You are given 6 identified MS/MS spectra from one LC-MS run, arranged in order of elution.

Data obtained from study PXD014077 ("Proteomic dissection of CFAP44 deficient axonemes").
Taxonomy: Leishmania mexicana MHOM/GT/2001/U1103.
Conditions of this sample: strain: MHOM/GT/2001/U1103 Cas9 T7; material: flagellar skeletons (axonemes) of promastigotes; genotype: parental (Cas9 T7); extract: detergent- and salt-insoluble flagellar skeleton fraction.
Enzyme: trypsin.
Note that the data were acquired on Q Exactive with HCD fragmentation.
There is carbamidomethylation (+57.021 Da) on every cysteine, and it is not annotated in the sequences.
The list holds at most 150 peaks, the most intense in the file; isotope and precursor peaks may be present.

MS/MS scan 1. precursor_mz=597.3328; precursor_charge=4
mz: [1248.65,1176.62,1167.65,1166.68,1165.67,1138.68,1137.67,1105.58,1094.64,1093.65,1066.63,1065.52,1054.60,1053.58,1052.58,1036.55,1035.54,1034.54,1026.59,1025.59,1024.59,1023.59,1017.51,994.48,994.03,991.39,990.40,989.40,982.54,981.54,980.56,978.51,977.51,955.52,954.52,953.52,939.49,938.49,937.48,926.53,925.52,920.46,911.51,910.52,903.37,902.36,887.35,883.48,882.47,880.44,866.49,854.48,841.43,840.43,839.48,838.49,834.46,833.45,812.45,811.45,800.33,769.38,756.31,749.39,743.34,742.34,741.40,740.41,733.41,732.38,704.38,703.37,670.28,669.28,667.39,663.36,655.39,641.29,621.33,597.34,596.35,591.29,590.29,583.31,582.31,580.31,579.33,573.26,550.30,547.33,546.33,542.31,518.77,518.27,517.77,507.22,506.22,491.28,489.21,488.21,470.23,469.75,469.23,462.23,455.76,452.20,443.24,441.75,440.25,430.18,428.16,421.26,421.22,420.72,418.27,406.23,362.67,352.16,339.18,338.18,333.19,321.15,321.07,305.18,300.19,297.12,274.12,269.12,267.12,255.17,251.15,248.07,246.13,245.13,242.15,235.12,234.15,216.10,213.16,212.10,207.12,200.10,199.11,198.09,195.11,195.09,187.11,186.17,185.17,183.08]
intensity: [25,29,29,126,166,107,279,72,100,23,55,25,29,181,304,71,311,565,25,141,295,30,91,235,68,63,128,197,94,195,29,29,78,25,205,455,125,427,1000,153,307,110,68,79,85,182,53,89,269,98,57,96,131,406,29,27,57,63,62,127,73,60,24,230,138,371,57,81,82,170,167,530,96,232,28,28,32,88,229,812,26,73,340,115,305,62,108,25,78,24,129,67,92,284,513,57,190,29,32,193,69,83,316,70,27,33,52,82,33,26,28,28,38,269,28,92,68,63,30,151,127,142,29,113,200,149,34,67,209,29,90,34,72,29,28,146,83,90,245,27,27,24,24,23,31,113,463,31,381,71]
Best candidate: SVIVSQARPTVAAAPPHLQEASR picked at isotope +1 (prob. 0.99)
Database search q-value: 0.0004
Order taken from the database: S1-V2, S5-A13, A21-R23
Assignments: y3 333.19; y4 462.23; y5 590.29; y6 703.37; y7 840.43; y7(2+) 420.72; y8 937.48; y9 1034.54; y9(2+) 517.77; y10 1105.58; y19(2+) 994.03; b2 187.11; b3 300.19; y2-NH3 245.13; y5-NH3 573.26; y8-NH3 920.46; y9-NH3 1017.51; VAA internal 242.15; PTVAA internal 440.25; SQAR internal 443.24; y9(2+) isotope 518.27; y9(2+) 2nd isotope 518.77; y5 isotope 591.29; y6 isotope 704.38; y7 isotope 841.43; y8 isotope 938.49; y8 2nd isotope 939.49; y9 isotope 1035.54; y9 2nd isotope 1036.55

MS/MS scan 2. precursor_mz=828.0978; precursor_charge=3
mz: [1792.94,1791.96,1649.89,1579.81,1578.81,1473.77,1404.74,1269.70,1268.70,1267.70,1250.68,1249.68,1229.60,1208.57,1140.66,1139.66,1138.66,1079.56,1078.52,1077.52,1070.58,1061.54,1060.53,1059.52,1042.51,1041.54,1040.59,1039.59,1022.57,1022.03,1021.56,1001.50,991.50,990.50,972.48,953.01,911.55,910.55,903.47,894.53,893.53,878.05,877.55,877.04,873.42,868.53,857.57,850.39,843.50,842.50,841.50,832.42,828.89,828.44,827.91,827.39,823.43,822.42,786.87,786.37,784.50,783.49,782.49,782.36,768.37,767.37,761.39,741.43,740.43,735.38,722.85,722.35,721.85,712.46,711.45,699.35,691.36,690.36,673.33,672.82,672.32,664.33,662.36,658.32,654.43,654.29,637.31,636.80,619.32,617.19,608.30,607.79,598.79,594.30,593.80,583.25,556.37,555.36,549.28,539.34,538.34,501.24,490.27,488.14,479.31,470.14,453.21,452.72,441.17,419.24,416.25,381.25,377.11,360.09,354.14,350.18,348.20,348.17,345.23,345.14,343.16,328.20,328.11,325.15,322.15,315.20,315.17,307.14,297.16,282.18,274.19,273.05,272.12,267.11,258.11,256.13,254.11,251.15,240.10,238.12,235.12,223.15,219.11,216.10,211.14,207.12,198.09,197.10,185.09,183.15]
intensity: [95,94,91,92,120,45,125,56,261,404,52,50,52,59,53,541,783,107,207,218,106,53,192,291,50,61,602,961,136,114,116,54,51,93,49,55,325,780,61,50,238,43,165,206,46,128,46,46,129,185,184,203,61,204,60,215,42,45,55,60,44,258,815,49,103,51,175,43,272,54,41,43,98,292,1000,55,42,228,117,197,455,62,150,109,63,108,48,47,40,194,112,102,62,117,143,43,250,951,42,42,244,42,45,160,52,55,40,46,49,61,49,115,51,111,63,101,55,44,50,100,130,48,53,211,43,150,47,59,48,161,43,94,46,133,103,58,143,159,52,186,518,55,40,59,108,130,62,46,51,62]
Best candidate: APSSPHLAAASSHEVEQAGVPLAVR picked at isotope +1 (prob. 0.99)
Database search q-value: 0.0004
Order taken from the database: A1-S3, P5-H6, P21-L22, V24-R25
Assignments: y2 274.19; y3 345.23; y5 555.36; y6 654.43; y7 711.45; y8 782.49; y9 910.55; y10 1039.59; y11 1138.66; y12 1267.70; y13 1404.74; y15 1578.81; y19(2+) 953.01; b3 256.13; b4 343.16; b7 690.36; b8 761.39; b9 832.42; b10 903.47; b11 990.50; b12 1077.52; b13(2+) 607.79; b14(2+) 672.32; b15(2+) 721.85; b16(2+) 786.37; y3-NH3 328.20; y5-NH3 538.34; y9-NH3 893.53; y10-H2O 1021.56; y10-NH3 1022.57; y12-H2O 1249.68; y12-NH3 1250.68; y14-H2O 1473.77; b3-H2O 238.12; b4-H2O 325.15; b11-H2O 972.48; b12-H2O 1059.52; b13-H2O(2+) 598.79; a4 315.17; a7 662.36; PL-CO internal 183.15; PS internal 185.09; PH-CO internal 207.12; PL internal 211.14; HL-CO internal 223.15; PH internal 235.12; EQ-H2O internal 240.10; HL internal 251.15; PSS-H2O internal 254.11; EQ internal 258.11; HE internal 267.11; PSS internal 272.12; PLA internal 282.18; SPH internal 322.15; PHL internal 348.20; SHE internal 354.14; VPLA internal 381.25; PHLA internal 419.24; SSHE internal 441.17; PHLAA internal 490.27; PSSPHL internal 619.32; y5-NH3 isotope 539.34; y5 isotope 556.37; b13(2+) isotope 608.30; b14(2+) isotope 672.82; b7 isotope 691.36; y7 isotope 712.46; b15(2+) isotope 722.35; b15(2+) 2nd isotope 722.85; y8 isotope 783.49; y8 2nd isotope 784.50; b16(2+) isotope 786.87; y9-NH3 isotope 894.53; y9 isotope 911.55; b11 isotope 991.50; y10 isotope 1040.59; y11 isotope 1139.66; y11 2nd isotope 1140.66; y12 isotope 1268.70; y12 2nd isotope 1269.70; y15 isotope 1579.81

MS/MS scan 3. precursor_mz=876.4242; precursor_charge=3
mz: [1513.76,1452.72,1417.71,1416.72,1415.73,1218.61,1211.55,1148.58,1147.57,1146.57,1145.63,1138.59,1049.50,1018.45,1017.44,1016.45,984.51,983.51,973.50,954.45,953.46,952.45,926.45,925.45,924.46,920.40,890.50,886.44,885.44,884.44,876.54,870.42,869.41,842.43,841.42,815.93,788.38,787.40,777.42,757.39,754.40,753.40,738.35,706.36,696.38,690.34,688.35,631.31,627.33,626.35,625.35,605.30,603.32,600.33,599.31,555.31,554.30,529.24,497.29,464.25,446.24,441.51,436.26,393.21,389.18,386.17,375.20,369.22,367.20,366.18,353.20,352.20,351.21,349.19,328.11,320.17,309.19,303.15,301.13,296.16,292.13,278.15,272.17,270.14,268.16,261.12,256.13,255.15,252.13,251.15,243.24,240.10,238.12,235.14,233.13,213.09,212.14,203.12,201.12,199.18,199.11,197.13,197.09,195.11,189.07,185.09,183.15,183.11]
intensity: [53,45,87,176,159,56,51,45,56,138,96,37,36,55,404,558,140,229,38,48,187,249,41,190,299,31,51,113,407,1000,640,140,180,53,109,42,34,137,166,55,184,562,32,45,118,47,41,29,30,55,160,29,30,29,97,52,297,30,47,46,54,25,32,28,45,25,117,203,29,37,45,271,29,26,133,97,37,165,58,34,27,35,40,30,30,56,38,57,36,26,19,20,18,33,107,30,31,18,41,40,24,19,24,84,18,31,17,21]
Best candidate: YRPSTTYM(+15.99)PPPTAYVMGAAGGAPPR picked at isotope +2 (prob. 0.99)
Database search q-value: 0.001
Order taken from the database: Y1-R2, P3-T5, P9-A13, G21-A22, P24-R25
Assignments: y2 272.17; y3 369.22; y5 497.29; y6 554.30; y7 625.35; y8 696.38; y9 753.40; y10 884.44; y11 983.51; y12 1146.57; b2 320.17; b5 605.30; b6 706.36; b7 869.41; b8 1016.45; y2-NH3 255.15; y3-H2O 351.21; y3-NH3 352.20; b2-NH3 303.15; b6-H2O 688.35; b8-CH4SO 952.45; b9-CH4SO 1049.50; a7 841.42; PS internal 185.09; MG internal 189.07; PP internal 195.11; PT internal 199.11; PTA-H2O internal 252.13; PTA internal 270.14; PPT-H2O internal 278.15; PPT internal 296.16; PPTA internal 367.20; PPPT internal 393.21; PPPTA internal 464.25; y3-NH3 isotope 353.20; y6 isotope 555.31; y7 isotope 626.35; y9 isotope 754.40; b7 isotope 870.42; y10 isotope 885.44; y10 2nd isotope 886.44; b8-CH4SO isotope 953.46; y11 isotope 984.51; b8 isotope 1017.44; b8 2nd isotope 1018.45; y12 isotope 1147.57; y12 2nd isotope 1148.58

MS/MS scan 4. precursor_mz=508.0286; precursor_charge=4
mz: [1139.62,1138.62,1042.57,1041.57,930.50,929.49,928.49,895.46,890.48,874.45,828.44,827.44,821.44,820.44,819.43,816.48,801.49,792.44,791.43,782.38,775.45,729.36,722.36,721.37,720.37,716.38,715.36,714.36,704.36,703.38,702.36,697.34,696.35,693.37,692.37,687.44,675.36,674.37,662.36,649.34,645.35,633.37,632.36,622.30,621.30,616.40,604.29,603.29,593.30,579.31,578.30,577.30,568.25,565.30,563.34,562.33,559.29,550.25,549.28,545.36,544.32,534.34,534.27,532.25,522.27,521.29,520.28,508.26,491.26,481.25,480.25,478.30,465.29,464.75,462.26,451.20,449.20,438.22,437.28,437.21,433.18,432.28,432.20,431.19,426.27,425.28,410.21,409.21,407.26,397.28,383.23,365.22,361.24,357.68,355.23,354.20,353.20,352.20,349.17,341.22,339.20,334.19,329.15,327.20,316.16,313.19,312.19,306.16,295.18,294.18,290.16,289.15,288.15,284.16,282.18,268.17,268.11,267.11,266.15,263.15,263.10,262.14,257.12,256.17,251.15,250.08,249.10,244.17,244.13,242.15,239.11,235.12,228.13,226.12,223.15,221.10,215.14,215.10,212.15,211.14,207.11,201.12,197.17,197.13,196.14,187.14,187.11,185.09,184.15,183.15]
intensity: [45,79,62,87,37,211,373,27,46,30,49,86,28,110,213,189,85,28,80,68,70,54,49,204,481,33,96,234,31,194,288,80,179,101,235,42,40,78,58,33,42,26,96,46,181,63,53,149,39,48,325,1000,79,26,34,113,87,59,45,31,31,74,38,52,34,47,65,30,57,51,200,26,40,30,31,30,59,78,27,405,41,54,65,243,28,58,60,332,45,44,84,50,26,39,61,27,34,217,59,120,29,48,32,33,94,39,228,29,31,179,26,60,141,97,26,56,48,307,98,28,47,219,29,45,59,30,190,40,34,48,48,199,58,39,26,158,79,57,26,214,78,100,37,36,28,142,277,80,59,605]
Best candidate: GIEHPSVVAPITIHPAFDK picked at isotope +1 (prob. 0.99)
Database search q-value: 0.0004
Order taken from the database: G1-H4, D18-K19
Assignments: y2 262.14; y3 409.21; y4 480.25; y5 577.30; y6 714.36; y6(2+) 357.68; y7 827.44; y8 928.49; y8(2+) 464.75; y9 1041.57; y10 1138.62; b4 437.21; b5 534.27; b6 621.30; b7 720.37; b8 819.43; b9 890.48; y2-H2O 244.13; y5-H2O 559.29; y6-H2O 696.35; y6-NH3(2+) 349.17; b6-H2O 603.29; b7-H2O 702.36; a7 692.37; PSV-H2O internal 266.15; VAP internal 268.17; API internal 282.18; PSV internal 284.16; PIT-H2O internal 294.18; HPA internal 306.16; PIT internal 312.19; PAF internal 316.16; TIH-H2O internal 334.19; TIH internal 352.20; PSVV internal 383.23; PITI internal 425.28; PAFD internal 431.19; PITIH internal 562.33; PIT-H2O internal isotope 295.18; PIT internal isotope 313.19; TIH internal isotope 353.20; y3 isotope 410.21; PAFD internal isotope 432.20; b4 isotope 438.22; y4 isotope 481.25; PITIH internal isotope 563.34; y5 isotope 578.30; y5 2nd isotope 579.31; b6-H2O isotope 604.29; b6 isotope 622.30; a7 isotope 693.37; y6-H2O isotope 697.34; y6 isotope 715.36; b7 isotope 721.37; b8 isotope 820.44; b8 2nd isotope 821.44; y7 isotope 828.44; y8 isotope 929.49; y8 2nd isotope 930.50; y9 isotope 1042.57; y10 isotope 1139.62

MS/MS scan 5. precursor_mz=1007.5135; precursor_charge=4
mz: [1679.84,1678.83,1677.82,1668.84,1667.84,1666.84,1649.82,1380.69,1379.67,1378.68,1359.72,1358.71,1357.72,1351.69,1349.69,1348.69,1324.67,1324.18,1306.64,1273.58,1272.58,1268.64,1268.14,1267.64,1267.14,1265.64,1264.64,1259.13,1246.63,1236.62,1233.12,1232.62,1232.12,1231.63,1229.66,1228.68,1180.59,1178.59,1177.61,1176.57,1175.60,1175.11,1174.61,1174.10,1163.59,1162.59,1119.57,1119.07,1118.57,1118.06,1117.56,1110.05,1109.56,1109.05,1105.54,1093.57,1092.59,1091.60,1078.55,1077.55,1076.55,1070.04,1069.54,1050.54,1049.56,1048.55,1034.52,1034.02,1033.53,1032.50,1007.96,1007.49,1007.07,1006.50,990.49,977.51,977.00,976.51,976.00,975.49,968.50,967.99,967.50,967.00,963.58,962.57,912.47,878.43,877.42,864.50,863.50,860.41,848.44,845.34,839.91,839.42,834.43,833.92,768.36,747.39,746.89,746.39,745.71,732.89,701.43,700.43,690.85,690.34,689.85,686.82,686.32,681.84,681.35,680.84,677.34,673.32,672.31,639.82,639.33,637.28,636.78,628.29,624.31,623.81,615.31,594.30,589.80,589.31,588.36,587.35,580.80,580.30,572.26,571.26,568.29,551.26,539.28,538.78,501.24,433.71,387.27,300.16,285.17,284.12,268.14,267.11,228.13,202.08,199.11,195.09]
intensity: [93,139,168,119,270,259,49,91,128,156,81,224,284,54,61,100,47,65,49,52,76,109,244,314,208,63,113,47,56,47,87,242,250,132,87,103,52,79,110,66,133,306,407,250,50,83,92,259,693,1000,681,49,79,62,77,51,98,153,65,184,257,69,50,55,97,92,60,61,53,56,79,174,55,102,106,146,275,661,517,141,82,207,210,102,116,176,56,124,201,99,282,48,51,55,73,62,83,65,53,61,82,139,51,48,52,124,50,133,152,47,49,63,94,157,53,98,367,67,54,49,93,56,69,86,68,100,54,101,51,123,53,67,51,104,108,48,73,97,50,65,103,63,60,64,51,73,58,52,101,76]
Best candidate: TPMGERPPPLTSNLADLPADQRPPDEHEVYIAEVLR picked at isotope +3 (prob. 0.99)
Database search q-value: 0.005
Order taken from the database: T1-P2, M3-R6, P9-L10, P18-A19, Q21-R22, P23-D25, A32-E33, V34-R36
Assignments: y3 387.27; y5 587.35; y6 700.43; y7 863.50; y8 962.57; y9 1091.60; y10 1228.68; y11 1357.72; y14 1666.84; y14(2+) 833.92; y16(2+) 976.00; y17(2+) 1033.53; y19(2+) 1117.56; y20(2+) 1174.10; y21(2+) 1231.63; y22(2+) 1267.14; b2 199.11; b6 672.31; b8(2+) 433.71; b10 1076.55; b10(2+) 538.78; b11 1177.61; b11(2+) 589.31; b12 1264.64; b13 1378.68; b13(2+) 689.85; b14(2+) 746.39; b16 1677.82; b16(2+) 839.42; y16-H2O(2+) 967.00; y16-NH3(2+) 967.50; y19-NH3(2+) 1109.05; b11-H2O(2+) 580.30; b12-H2O 1246.63; b12-H2O(2+) 623.81; b13-H2O(2+) 680.84; a10 1048.55; SN internal 202.08; NL internal 228.13; EH internal 267.11; PAD internal 284.12; QR internal 285.17; LAD internal 300.16; PADQR internal 568.29; PMGER internal 571.26; b10(2+) isotope 539.28; PMGER internal isotope 572.26; b11-H2O(2+) isotope 580.80; y5 isotope 588.36; b11(2+) isotope 589.80; b12-H2O(2+) isotope 624.31; b6 isotope 673.32; b13(2+) isotope 690.34; b13(2+) 2nd isotope 690.85; y6 isotope 701.43; b14(2+) isotope 746.89; b14(2+) 2nd isotope 747.39; y14(2+) isotope 834.43; b16(2+) isotope 839.91; y7 isotope 864.50; y8 isotope 963.58; y16-NH3(2+) isotope 967.99; y16-NH3(2+) 2nd isotope 968.50; y16(2+) isotope 976.51; y16(2+) 2nd isotope 977.00; y16(2+) 3rd isotope 977.51; a10 isotope 1049.56; b10 isotope 1077.55; b10 2nd isotope 1078.55; y19-NH3(2+) isotope 1109.56; y19(2+) isotope 1118.06; y19(2+) 2nd isotope 1118.57; y19(2+) 3rd isotope 1119.07; y20(2+) isotope 1174.61; y20(2+) 2nd isotope 1175.11; y20(2+) 3rd isotope 1175.60; y21(2+) isotope 1232.12; y21(2+) 2nd isotope 1232.62; y21(2+) 3rd isotope 1233.12; b12 isotope 1265.64; y22(2+) isotope 1267.64; y22(2+) 2nd isotope 1268.14; y22(2+) 3rd isotope 1268.64; y11 isotope 1358.71; y11 2nd isotope 1359.72; y14 isotope 1667.84; y14 2nd isotope 1668.84; b16 isotope 1678.83; b16 2nd isotope 1679.84

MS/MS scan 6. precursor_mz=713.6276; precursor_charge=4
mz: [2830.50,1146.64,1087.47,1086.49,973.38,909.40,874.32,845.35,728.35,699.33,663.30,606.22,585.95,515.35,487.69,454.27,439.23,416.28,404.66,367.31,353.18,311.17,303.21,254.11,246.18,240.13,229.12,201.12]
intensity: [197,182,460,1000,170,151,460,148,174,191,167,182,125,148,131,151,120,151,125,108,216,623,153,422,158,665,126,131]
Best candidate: DESHHMHVLPAAAVIPSSVEEVVAVVK picked at isotope +1 (prob. 0.90)
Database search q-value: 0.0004
Order taken from the database: D1-H5, M6-H7, P10-A12, A13-V22, A24-V25, V26-K27
Assignments: y2 246.18; y4 416.28; y5 515.35; b5 606.22; b7 874.32; b8 973.38; b9 1086.49; b12(2+) 663.30; PAA internal 240.13; PAAA internal 311.17